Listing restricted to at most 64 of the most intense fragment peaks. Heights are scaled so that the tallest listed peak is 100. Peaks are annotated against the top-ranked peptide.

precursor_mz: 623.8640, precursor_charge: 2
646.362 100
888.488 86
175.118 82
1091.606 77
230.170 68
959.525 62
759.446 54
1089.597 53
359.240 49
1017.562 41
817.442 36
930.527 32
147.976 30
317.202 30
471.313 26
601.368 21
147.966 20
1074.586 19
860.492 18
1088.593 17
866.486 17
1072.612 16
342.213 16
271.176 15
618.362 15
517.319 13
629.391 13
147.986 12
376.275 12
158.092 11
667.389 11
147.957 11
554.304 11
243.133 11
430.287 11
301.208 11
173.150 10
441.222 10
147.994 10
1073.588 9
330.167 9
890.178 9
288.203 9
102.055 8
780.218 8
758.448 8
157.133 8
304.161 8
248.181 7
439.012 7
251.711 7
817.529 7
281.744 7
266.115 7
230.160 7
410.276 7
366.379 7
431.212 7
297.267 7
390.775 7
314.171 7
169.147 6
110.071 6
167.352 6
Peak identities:
175.118  y1 +R
288.203  y2 +L
359.240  y3 +A
601.368  y5 +LE
817.442  y7 +SE
930.527  y8 +L
317.202  b1 +(tmt)-S
430.287  b2 +L
517.319  b3 +S
646.362  b4 +E
759.446  b5 +L
888.488  b6 +E
959.525  b7 +A
1072.612  b8 +L
158.092  y1-NH3
271.176  y2-NH3
342.213  y3-NH3
860.492  a6
243.133  int(EL)
314.171  int(LEA)
330.167  int(LSE)
102.055  immonium E
230.170  cleaved tag
Sequence: (tmt)-SLSELEALR [0.99]
Mass error: +0.2 ppm
Share of listed intensity explained: 57%
Bonds covered: 8 of 8
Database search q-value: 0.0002
Organism: Canis lupus
Neutral mass: 1245.713 Da

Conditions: The material is from Canis lupus familiaris. Sample details: strain: MDCK-II. The protease used was trypsin. The experiment used Orbitrap Fusion Lumos as its mass spectrometer.